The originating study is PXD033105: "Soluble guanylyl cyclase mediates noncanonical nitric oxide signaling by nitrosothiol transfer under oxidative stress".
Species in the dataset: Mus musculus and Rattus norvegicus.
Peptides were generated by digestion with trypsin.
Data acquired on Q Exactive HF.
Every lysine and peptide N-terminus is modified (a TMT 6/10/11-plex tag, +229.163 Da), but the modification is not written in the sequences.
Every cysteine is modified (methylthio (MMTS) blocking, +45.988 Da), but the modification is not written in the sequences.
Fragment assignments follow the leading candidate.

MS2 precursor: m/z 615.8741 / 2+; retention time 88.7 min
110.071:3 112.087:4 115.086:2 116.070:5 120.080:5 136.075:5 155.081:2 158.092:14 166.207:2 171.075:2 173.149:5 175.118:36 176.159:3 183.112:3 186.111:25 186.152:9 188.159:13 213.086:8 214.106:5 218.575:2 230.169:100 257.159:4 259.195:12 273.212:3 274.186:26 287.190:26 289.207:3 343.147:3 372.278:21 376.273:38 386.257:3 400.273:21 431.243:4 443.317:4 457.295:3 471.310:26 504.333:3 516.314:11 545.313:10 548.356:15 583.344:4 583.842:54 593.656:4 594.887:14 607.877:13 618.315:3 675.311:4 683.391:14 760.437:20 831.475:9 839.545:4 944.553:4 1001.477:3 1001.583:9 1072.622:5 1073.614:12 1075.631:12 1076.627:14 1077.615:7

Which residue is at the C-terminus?
Lysine [K].

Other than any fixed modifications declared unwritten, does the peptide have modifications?
No, nothing to report.

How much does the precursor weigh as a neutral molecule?
1229.734 Da = 2 × (m/z − 1.00728).

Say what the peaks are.
ion	m/z
y1+ +K	376.273
y3+ +TA	548.356
y5+ +PD	760.437
y6+ +A	831.475
y7+ +L	944.553
b1+ +G	287.190
b2+ +L	400.273
b3+ +A	471.310
b5+ +PD	683.391
a1+	259.195
a2+	372.278
a3+	443.317
intact tag	230.169

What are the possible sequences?
GLAPDTAK, probability 0.95

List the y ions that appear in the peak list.
y1, y3, y5, y6 and y7.